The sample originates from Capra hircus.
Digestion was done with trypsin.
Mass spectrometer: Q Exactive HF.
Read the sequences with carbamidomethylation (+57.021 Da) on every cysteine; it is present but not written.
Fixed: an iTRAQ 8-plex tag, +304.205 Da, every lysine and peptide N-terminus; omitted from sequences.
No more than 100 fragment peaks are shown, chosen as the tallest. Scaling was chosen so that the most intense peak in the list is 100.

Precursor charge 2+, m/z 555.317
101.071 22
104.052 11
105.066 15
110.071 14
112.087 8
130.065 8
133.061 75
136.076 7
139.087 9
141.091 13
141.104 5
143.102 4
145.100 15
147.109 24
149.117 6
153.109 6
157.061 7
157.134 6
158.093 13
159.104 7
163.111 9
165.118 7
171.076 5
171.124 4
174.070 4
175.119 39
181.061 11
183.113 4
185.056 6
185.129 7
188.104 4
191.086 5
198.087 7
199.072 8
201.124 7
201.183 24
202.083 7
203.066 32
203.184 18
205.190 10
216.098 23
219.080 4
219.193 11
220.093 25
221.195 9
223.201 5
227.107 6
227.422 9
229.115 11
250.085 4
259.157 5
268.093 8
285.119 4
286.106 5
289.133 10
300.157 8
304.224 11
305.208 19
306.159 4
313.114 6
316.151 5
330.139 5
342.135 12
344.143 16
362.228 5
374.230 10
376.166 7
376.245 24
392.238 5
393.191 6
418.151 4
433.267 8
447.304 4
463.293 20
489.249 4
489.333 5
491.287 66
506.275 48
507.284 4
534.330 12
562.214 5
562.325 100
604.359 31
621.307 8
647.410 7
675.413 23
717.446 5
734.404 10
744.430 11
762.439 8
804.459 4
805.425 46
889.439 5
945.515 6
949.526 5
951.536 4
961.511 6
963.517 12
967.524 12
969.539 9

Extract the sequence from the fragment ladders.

With a charge of 2+, the precursor at m/z 555.317 amounts to 1108.619 Da as a neutral molecule.

With water plus a proton (19.018) as the starting point, the y ladder from the C-terminus reads:
y1 175.119: +156.101 = R
y2 306.159: +131.040 = M
y3 393.191: +87.032 = S
y4 506.275: +113.084 = L/I
y5 621.307: +115.032 = D
From the final y ion to the full peptide (MH+): 488.32 = a gap consistent with A + L/I, after taking off the terminal +304.21

From a start of one proton (1.007), the b ions read from the N-terminal end:
b1 376.245: +375.238 = A with the terminal +304.21
b2 489.333: +113.088 = L/I
b3 604.359: +115.026 = D
b4 717.446: +113.087 = L/I
Final b -> MH+ less water: 374.17 = a stretch of undetermined residues

The assignment is ALDLSMR, and calculation gives its mass as 1108.622 Da. The ladders do not distinguish L from I.

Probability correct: 0.98
Peak assignments: 175.12 = y1, 306.16 = y2, 393.19 = y3, 506.28 = y4, 621.31 = y5, 376.25 = b1, 489.33 = b2, 604.36 = b3, 717.45 = b4, 158.09 = y1-NH3, 289.13 = y2-NH3, 376.17 = y3-NH3, 489.25 = y4-NH3, 104.05 = imm M, 112.09 = imm R-NH3